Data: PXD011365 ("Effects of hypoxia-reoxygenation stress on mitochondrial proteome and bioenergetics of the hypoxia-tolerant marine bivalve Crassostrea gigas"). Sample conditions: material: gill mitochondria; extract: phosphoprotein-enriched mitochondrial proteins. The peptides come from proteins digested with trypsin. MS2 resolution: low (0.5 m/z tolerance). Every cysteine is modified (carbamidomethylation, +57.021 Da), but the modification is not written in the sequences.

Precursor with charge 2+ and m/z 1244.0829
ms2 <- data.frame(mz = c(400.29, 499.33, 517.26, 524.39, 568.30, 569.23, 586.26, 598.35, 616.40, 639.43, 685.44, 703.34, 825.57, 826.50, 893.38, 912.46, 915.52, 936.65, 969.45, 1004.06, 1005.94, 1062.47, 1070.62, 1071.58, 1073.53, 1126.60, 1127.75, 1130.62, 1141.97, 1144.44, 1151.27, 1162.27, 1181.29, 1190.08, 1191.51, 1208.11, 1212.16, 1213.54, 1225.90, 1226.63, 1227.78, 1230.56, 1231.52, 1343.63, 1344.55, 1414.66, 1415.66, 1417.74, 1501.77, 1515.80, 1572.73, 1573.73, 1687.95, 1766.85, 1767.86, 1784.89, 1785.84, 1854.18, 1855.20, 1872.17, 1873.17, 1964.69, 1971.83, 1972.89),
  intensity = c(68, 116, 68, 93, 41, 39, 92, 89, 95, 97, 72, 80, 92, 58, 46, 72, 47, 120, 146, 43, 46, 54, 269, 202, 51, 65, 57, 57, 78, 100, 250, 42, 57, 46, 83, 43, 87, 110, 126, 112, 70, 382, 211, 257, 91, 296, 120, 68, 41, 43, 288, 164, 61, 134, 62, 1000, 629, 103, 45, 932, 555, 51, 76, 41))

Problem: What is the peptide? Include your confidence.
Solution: VSCLGVSPDGTALCTGSWDYTLK
ID confidence: 0.99

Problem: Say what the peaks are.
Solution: 524.39 [y(4)]; 639.43 [y(5)]; 825.57 [y(6)]; 912.46 [y(7)]; 969.45 [y(8)]; 1070.62 [y(9)]; 1230.56 [y(10)]; 1343.63 [y(11)]; 1414.66 [y(12)]; 1515.80 [y(13)]; 1572.73 [y(14)]; 1687.95 [y(15)]; 1784.89 [y(16)]; 1872.17 [y(17)]; 936.65 [y(17)++]; 1151.27 [y(21)++]; 517.26 [b(5)]; 616.40 [b(6)]; 703.34 [b(7)]; 915.52 [b(9)]; 1073.53 [b(11)]; 1144.44 [b(12)]; 1417.74 [b(14)]; 1213.54 [y(10)-NH3]; 1766.85 [y(16)-H2O]; 499.33 [b(5)-H2O]; 598.35 [b(6)-H2O]; 685.44 [b(7)-H2O]; 1126.60 [b(12)-H2O]; 826.50 [y(6) iso1]; 1071.58 [y(9) iso1]; 1127.75 [b(12)-H2O iso1]; 1231.52 [y(10) iso1]; 1344.55 [y(11) iso1]; 1415.66 [y(12) iso1]; 1573.73 [y(14) iso1]; 1785.84 [y(16) iso1]; 1873.17 [y(17) iso1]